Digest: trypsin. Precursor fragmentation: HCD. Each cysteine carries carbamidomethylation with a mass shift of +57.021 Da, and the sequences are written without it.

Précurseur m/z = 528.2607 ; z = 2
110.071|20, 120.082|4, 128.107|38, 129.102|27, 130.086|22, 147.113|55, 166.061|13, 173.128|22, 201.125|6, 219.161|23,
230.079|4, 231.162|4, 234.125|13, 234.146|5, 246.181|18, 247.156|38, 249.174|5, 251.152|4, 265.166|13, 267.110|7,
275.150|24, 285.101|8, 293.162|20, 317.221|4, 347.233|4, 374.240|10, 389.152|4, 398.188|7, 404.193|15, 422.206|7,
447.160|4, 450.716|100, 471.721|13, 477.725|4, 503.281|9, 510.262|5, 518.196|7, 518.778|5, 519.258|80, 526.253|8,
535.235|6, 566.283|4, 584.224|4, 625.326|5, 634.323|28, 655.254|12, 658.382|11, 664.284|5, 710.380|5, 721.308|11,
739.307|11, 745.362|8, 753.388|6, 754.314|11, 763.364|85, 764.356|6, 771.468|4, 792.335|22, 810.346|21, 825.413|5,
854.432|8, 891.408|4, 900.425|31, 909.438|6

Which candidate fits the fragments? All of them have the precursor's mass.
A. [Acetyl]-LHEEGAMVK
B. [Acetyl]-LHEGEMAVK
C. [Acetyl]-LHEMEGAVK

Candidate C. Totals of matched b and y ions: 9 for A, 11 for B and 13 for C.

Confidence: 0.99
Identified fragments: y8²⁺ = 450.716, y7 = 763.364, p-H2O²⁺ = 519.258, y1 = 147.113, a1 = 128.107, y8 = 900.425, y6 = 634.323, y1-H2O = 129.102, b2-H2O = 275.150, b7-H2O = 792.335, y1-NH3 = 130.086, b7 = 810.346, b2 = 293.162, imm. H = 110.071, y2 = 246.181, b3-H2O = 404.193, a2 = 265.166, b6 = 739.307, y4 = 374.240, y5 = 503.281, y7-H2O = 745.362, b3 = 422.206, int HE = 267.110, b4-H2O = 535.235, int MEGA = 389.152, b8-H2O = 891.408, y3 = 317.221